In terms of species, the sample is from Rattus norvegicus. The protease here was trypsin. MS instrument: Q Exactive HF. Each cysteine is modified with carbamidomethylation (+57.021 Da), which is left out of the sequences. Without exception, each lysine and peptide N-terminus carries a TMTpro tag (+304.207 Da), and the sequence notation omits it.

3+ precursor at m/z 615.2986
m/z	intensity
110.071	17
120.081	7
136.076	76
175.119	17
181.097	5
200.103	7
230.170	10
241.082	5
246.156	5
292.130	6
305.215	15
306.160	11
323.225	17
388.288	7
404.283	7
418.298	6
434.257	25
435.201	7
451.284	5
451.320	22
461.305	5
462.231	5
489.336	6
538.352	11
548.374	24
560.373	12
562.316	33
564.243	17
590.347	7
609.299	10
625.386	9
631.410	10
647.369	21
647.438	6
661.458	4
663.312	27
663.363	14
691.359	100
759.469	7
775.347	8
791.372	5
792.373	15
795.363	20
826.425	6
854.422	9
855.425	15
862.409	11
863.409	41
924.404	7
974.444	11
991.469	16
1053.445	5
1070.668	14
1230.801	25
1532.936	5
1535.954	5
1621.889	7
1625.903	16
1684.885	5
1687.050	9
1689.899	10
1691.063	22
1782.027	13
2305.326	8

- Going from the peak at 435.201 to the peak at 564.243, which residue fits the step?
  The spacing of 129.042 matches glutamate (E), whose residue mass is 129.043.

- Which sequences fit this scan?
  EQEYQAQVEEMR (firm, 99%)

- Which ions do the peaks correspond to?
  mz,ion
175.12,y1
306.16,y2
435.20,y3
564.24,y4
663.31,y5
791.37,y6
862.41,y7
434.26,b1
562.32,b2
691.36,b3
854.42,b4
663.36,a3
826.43,a4
609.30,prec-H2O+++
136.08,imm(Y)
305.22,tag ion

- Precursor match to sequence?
  Compared with the calculated m/z (615.2987), the error amounts to -0.2 ppm.

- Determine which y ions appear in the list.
  y1, y2, y3, y4, y5, y6 and y7.

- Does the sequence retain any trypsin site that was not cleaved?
  No missed cleavages.

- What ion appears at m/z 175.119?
  At m/z 175.119: y1, corresponding to the last residue (R), charge 1+.